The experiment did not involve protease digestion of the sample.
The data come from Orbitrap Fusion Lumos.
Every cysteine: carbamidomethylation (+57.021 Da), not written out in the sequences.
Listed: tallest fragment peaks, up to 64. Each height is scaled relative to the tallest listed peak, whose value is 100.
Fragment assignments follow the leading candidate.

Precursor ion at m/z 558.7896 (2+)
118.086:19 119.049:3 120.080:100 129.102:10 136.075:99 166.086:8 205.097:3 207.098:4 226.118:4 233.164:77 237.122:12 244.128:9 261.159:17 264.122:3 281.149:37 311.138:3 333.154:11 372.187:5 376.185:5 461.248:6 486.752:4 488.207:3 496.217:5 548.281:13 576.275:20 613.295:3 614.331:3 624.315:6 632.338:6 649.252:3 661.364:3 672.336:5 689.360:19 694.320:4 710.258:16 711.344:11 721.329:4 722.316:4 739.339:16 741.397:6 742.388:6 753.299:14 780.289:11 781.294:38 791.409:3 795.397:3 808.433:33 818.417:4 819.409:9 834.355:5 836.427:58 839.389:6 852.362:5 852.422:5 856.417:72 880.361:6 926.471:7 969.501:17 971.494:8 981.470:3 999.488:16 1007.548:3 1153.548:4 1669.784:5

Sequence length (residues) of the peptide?
9 residues in total.

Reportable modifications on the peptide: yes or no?
No.

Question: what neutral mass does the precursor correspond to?
1115.565 Da, which is the difference m/z − 1.00728 multiplied by 2.

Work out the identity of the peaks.
* 118.086 = y1
* 281.149 = y2
* 613.295 = y5
* 741.397 = y6
* 856.417 = y7
* 969.501 = y8
* 261.159 = b2
* 376.185 = b3
* 632.338 = b5
* 689.360 = b6
* 836.427 = b7
* 999.488 = b8
* 839.389 = y7-NH3
* 244.128 = b4-NH3^2
* 614.331 = b5-H2O
* 672.336 = b6-NH3
* 818.417 = b7-H2O
* 233.164 = a2
* 661.364 = a6
* 808.433 = a7
* 971.494 = a8
* 205.097 = int(GF)
* 311.138 = int(FY)
* 333.154 = int(QGF)
* 372.187 = int(DKQ)
* 461.248 = int(KQGF)
* 496.217 = int(QGFY)
* 120.080 = imm. F
* 136.075 = imm. Y

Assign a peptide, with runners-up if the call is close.
FLDKQGFYV, 0.99